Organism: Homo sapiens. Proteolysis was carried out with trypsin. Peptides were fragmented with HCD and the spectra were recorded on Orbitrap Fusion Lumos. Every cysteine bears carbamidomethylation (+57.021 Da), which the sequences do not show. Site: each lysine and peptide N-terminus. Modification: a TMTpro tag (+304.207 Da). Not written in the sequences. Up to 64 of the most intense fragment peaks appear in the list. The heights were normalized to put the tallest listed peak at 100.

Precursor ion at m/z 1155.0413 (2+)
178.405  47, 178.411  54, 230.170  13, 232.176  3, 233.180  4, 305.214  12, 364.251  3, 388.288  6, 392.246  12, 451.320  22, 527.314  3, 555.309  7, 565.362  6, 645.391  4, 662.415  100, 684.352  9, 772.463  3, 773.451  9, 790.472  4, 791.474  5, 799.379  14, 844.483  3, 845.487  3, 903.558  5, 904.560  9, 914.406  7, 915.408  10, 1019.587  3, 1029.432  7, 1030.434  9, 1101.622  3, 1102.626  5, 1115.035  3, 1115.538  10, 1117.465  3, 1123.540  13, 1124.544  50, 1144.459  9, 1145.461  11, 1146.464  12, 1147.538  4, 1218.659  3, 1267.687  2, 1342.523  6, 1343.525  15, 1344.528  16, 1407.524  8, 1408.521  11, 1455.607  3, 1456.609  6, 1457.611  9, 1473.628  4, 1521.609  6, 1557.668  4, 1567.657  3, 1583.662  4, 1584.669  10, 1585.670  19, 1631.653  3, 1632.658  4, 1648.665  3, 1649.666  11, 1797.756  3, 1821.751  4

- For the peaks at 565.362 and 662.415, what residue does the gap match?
  The observed gap, 97.053, agrees with the residue mass of proline (P), 97.053.

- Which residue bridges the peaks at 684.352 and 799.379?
  They sit 115.027 apart, and that matches aspartate (D) (residue mass 115.027).

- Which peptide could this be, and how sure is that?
  SYEDDDDM[+15.9949]DLQPNK (confidence 99%)

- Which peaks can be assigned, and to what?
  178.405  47 unknown, 178.411  54 unknown, 230.170  13 unknown, 232.176  3 unknown, 233.180  4 unknown, 305.214  12 intact tag, 364.251  3 a1, 388.288  6 unknown, 392.246  12 b1, 451.320  22 y1, 527.314  3 a2, 555.309  7 b2, 565.362  6 y2, 645.391  4 y3-NH3, 662.415  100 y3, 684.352  9 b3, 772.463  3 y4-H2O, 773.451  9 y4-NH3, 790.472  4 y4, 791.474  5 unknown, 799.379  14 b4, 844.483  3 unknown, 845.487  3 unknown, 903.558  5 y5, 904.560  9 unknown, 914.406  7 b5, 915.408  10 unknown, 1019.587  3 unknown, 1029.432  7 b6, 1030.434  9 unknown, 1101.622  3 y7-CH4SO, 1102.626  5 unknown, 1115.035  3 unknown, 1115.538  10 unknown, 1117.465  3 unknown, 1123.540  13 unknown, 1124.544  50 unknown, 1144.459  9 b7, 1145.461  11 b7 isotope, 1146.464  12 b7 2nd isotope, 1147.538  4 unknown, 1218.659  3 unknown, 1267.687  2 unknown, 1342.523  6 b9-CH4SO, 1343.525  15 unknown, 1344.528  16 unknown, 1407.524  8 unknown, 1408.521  11 unknown, 1455.607  3 b10-CH4SO, 1456.609  6 unknown, 1457.611  9 unknown, 1473.628  4 unknown, 1521.609  6 unknown, 1557.668  4 unknown, 1567.657  3 unknown, 1583.662  4 b11-CH4SO, 1584.669  10 unknown, 1585.670  19 unknown, 1631.653  3 unknown, 1632.658  4 unknown, 1648.665  3 unknown, 1649.666  11 unknown, 1797.756  3 unknown, 1821.751  4 unknown

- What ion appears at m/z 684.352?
  At m/z 684.352 the ion is b3, which denotes the first 3 residues (SYE), charge 1+.